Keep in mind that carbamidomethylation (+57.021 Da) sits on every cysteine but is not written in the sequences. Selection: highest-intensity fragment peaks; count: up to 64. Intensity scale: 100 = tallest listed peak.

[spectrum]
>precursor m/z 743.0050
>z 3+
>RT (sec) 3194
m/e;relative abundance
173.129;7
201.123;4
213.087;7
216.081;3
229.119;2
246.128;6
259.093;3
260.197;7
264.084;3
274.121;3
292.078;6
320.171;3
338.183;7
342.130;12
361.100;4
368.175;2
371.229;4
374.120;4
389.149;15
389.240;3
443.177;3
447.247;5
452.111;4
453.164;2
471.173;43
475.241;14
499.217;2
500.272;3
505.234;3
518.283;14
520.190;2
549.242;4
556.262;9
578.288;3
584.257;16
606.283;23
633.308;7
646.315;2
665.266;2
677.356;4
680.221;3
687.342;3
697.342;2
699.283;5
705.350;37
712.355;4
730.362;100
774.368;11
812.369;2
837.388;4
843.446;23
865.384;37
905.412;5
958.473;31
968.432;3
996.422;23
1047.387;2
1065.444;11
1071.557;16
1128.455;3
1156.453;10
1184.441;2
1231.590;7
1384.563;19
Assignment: SIHHMVCMCLDIPDEEIK
Match confidence: very strong, 99%
Mods: only the fixed ones
Calculated monoisotopic mass: 2225.9942 Da
Mass error: -0.4 ppm
Bond coverage: 15 of 17
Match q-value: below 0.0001
Fragment assignments:
260.197  y2
389.240  y3
518.283  y4
633.308  y5
730.362  y6
843.446  y7
958.473  y8
1071.557  y9
1231.590  y10
201.123  b2
338.183  b3
475.241  b4
606.283  b5
705.350  b6
865.384  b7
996.422  b8
1156.453  b9
1384.563  b11
371.229  y3-H2O
500.272  y4-H2O
712.355  y6-H2O
320.171  b3-H2O
229.119  b4-H2O^2
687.342  b6-H2O
173.129  a2
447.247  a4
578.288  a5
677.356  a6
837.388  a7
968.432  a8
1128.455  a9
213.087  int. PD
246.128  int. CL-CO
259.093  int. EE
264.084  int. CM-CO
274.121  int. CL
292.078  int. CM
342.130  int. PDE
368.175  int. HMV
374.120  int. DEE
389.149  int. CLD
452.111  int. CMC
471.173  int. PDEE
505.234  int. HHMV
520.190  int. MCLD
584.257  int. PDEEI

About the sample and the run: The sample derives from Schistosoma mansoni. Recorded for this sample: material: esophageal fragment; time: adult, 45 days after mouse infection. The protease used was trypsin.